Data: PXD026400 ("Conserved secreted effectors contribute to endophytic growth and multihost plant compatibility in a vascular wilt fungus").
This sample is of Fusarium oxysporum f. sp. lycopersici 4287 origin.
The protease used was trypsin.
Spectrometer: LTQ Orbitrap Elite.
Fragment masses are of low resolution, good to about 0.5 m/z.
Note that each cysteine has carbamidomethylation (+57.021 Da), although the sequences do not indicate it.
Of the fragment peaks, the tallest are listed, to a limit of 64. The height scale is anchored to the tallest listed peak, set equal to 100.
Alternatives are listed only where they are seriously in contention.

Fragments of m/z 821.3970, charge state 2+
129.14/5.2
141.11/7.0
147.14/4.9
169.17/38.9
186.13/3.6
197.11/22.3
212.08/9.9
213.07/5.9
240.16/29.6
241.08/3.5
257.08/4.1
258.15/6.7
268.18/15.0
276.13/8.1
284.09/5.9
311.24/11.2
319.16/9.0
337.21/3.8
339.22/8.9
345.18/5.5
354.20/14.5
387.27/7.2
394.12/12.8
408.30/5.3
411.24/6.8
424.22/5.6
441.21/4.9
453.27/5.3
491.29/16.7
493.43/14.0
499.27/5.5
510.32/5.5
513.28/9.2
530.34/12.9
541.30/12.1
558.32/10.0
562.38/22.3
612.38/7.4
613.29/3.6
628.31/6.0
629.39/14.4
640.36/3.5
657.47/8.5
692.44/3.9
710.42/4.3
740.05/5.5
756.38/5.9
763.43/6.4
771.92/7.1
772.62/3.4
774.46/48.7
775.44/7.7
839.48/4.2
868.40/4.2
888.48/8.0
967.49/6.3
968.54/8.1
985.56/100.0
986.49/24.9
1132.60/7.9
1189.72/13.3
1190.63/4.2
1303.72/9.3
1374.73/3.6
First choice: VPAANGFPNPDASQEK
Chance of being right: 99%
Mods: none | Elemental formula: C71H108N20O25 | Theoretical neutral mass: 1640.7794 Da | Protein match: Late sexual development protein (FOXG_13854, A0A0J9VWV5) | Residues: 27-42
Fragment ions:
129.14/5.2 <y1-H2O>
141.11/7.0 <unassigned>
147.14/4.9 <y1>
169.17/38.9 <a2>
186.13/3.6 <unassigned>
197.11/22.3 <b2>
212.08/9.9 <unassigned>
213.07/5.9 <unassigned>
240.16/29.6 <a3>
241.08/3.5 <unassigned>
257.08/4.1 <unassigned>
258.15/6.7 <y2-H2O>
268.18/15.0 <b3>
276.13/8.1 <y2>
284.09/5.9 <unassigned>
311.24/11.2 <a4>
319.16/9.0 <unassigned>
337.21/3.8 <unassigned>
339.22/8.9 <b4>
345.18/5.5 <unassigned>
354.20/14.5 <unassigned>
387.27/7.2 <y3-NH3>
394.12/12.8 <unassigned>
408.30/5.3 <unassigned>
411.24/6.8 <unassigned>
424.22/5.6 <unassigned>
441.21/4.9 <unassigned>
453.27/5.3 <b5>
491.29/16.7 <y4>
493.43/14.0 <y9 2+ or b6-NH3>
499.27/5.5 <unassigned>
510.32/5.5 <b6>
513.28/9.2 <unassigned>
530.34/12.9 <unassigned>
541.30/12.1 <unassigned>
558.32/10.0 <unassigned>
562.38/22.3 <y5>
612.38/7.4 <unassigned>
613.29/3.6 <unassigned>
628.31/6.0 <unassigned>
629.39/14.4 <a7>
640.36/3.5 <b7-NH3>
657.47/8.5 <b7>
692.44/3.9 <unassigned>
710.42/4.3 <unassigned>
740.05/5.5 <unassigned>
756.38/5.9 <y7-H2O>
763.43/6.4 <unassigned>
771.92/7.1 <y15 2+>
772.62/3.4 <unassigned>
774.46/48.7 <y7>
775.44/7.7 <y7 iso1>
839.48/4.2 <unassigned>
868.40/4.2 <b9>
888.48/8.0 <y8>
967.49/6.3 <y9-H2O>
968.54/8.1 <y9-NH3>
985.56/100.0 <y9>
986.49/24.9 <y9 iso1>
1132.60/7.9 <y10>
1189.72/13.3 <y11>
1190.63/4.2 <y11 iso1>
1303.72/9.3 <y12>
1374.73/3.6 <y13>